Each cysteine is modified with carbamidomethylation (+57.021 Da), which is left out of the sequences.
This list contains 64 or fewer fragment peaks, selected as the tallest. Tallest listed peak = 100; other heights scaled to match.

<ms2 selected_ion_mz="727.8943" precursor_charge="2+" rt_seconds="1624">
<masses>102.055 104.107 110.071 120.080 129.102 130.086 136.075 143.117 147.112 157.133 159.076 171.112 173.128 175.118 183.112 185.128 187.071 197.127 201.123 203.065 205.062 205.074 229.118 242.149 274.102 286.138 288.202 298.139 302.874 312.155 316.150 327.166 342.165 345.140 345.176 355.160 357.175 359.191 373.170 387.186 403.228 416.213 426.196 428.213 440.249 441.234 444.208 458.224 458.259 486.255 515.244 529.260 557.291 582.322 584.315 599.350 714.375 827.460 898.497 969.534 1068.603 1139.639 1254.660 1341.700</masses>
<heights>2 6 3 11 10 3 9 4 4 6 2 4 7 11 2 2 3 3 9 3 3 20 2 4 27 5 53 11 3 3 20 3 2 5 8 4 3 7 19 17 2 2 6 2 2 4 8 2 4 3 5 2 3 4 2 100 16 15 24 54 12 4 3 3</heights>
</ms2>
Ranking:
* ISDAVAALDPVDLR	firm, 99%
Formula: C63H107N17O22
Precursor mass error: -2.5 ppm
Protein match: Myomesin 2 (Myom2, Q14BI5)
Precursor neutral mass: 1453.774 Da
Order not shown by the fragments: P10-V11
Peaks accounted for:
599.35  y5
969.53  y9
288.20  y2
274.10  int SDA
898.50  y8
316.15  b3
373.17  int SDAV
387.19  b4
714.38  y6
827.46  y7
1068.60  y10
298.14  b3-H2O
175.12  y1
201.12  b2
173.13  a2
359.19  a4
157.13  int AL-CO
286.14  int DAV
458.26  a5
171.11  int AV
143.12  int AV-CO
242.15  int AVA
441.23  y8-NH3 2+
1139.64  y11
582.32  y5-NH3
486.26  b5
1341.70  y13
312.16  int DPV
203.07  int SD
357.18  int DAVA
187.07  int DA
1254.66  y12
197.13  int PV
557.29  b6
159.08  int DA-CO
229.12  int LD
183.11  b2-H2O
403.23  y3
185.13  int AL

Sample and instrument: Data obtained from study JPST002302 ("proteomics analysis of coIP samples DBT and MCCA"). The sample is from Mus musculus. Sample conditions: treatment: anti-MCCA antibody pull-down. Protease: trypsin. The fragmentation method was HCD, and the measurements were made on Q Exactive.